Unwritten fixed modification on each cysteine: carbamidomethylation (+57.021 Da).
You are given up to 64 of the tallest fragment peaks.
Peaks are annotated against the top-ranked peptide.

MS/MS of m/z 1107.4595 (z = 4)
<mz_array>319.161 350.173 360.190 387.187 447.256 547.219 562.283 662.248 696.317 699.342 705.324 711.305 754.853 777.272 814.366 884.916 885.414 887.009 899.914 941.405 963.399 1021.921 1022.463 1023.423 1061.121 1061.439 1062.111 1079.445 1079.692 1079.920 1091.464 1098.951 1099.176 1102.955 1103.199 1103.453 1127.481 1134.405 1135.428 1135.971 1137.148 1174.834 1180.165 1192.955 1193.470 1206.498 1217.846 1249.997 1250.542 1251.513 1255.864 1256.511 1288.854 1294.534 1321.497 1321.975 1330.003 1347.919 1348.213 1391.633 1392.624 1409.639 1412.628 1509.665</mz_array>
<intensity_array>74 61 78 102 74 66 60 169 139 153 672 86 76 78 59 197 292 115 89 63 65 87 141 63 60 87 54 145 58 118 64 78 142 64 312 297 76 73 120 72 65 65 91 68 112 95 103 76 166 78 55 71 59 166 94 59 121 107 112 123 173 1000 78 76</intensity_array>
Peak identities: 319.161 (y3); 350.173 (y6++); 360.190 (int. PYV); 387.187 (b4); 447.256 (y4); 547.219 (b5); 562.283 (y5); 662.248 (b6); 696.317 (y13-H2O++); 699.342 (y6); 705.324 (y13++); 754.853 (y14++); 777.272 (b7); 814.366 (y7); 884.916 (y16++); 885.414 (y8); 1102.955 (p-H2O++++); 1103.199 (p-NH3++++); 1103.453 (p-NH3++++ iso1); 1127.481 (y20-NH3++); 1134.405 (b10); 1192.955 (b21++); 1249.997 (b22++); 1255.864 (y33+++); 1321.497 (b23-NH3++); 1330.003 (b23++); 1391.633 (y13-H2O); 1392.624 (y13-NH3); 1409.639 (y13)
Leading candidate: IGDTCDN(+0.98)NQDIDEDGHQNNLDNCPYVPNANQADHDKDGK (weak, 55%) or IGDTCDNN(+0.98)QDIDEDGHQNNLDNCPYVPNANQADHDKDGK (very weak, 10%) or IGDTCDNNQDIDEDGHQNN(+0.98)LDNCPYVPNANQADHDKDGK (very weak, 10%) or IGDTCDNNQDIDEDGHQN(+0.98)NLDNCPYVPNANQADHDKDGK (very weak, 10%)
Positional isomers that this scan does not fully resolve.

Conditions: Species sampled: Homo sapiens. Experimental condition: material: peripheral blood mononuclear cell nuclear extract; treatment: none (nuclear proteome); extract: nuclear extract, FASP digest; method: label-free, SAX fractionation; fraction: SAX pH 3. Cleavage enzyme: trypsin. The fragments were produced by HCD.